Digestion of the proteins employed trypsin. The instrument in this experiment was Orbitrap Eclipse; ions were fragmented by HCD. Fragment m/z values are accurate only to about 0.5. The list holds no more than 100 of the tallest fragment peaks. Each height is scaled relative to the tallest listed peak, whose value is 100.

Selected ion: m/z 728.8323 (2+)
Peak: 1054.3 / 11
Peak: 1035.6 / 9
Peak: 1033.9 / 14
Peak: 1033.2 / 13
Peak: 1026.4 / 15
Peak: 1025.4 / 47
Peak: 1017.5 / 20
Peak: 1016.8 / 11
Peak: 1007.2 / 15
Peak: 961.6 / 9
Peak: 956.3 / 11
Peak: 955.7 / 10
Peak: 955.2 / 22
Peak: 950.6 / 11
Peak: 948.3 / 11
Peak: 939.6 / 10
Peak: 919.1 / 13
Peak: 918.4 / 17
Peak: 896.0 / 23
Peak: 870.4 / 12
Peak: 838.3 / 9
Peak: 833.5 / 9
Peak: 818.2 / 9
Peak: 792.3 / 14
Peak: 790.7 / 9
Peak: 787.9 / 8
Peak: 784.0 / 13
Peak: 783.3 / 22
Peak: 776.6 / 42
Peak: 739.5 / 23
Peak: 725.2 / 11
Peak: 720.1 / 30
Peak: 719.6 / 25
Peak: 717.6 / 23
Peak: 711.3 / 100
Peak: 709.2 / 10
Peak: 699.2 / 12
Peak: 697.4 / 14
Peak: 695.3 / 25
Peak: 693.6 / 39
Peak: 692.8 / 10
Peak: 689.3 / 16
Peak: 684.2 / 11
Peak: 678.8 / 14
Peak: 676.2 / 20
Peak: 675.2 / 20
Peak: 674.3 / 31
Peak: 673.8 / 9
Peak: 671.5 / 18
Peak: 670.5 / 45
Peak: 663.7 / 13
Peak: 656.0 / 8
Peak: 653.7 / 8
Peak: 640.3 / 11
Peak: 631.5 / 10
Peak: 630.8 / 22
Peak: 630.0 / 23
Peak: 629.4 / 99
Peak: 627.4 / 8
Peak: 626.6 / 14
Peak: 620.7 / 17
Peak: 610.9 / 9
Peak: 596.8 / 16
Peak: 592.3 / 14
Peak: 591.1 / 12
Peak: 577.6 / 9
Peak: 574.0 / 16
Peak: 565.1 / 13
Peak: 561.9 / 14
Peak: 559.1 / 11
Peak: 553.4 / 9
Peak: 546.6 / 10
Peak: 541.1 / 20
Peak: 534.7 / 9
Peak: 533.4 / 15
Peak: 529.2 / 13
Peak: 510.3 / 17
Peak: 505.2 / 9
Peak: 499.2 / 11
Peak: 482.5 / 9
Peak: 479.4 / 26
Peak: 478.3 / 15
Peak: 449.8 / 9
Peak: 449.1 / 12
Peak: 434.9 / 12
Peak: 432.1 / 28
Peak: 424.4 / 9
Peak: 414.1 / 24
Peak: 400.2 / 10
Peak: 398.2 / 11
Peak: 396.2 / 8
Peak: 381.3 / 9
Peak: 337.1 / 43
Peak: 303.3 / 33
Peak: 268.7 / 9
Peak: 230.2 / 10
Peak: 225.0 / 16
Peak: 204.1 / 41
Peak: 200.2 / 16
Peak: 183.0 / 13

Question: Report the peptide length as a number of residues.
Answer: Its length is 13 residues.

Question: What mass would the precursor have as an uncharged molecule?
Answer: From (m/z − 1.00728) × 2 we get 1455.650 Da.

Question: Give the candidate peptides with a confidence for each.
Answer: AQHSEDDLEEVGK (high)

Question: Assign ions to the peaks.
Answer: 183.0: b2-NH3, 200.2: b2, 204.1: y2, 303.3: y3, 337.1: b3, 396.2: a4, 432.1: y4, 553.4: b5, 629.4: y11++, 674.3: y6, 693.6: y12++, 720.1: precursor-H2O++, 783.3: b7, 1025.4: b9, 1026.4: b9 M+1

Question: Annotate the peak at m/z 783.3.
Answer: m/z 783.3 represents b7, namely the first 7 residues (AQHSEDD), charge 1+.

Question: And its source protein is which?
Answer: HEAT repeat-containing protein 1 (Heatr1, G3X9B1), residues 1878 to 1890.

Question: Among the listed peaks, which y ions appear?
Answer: y2, y3, y4, y6, y11 and y12.

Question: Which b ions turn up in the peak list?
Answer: b2, b3, b5, b7 and b9.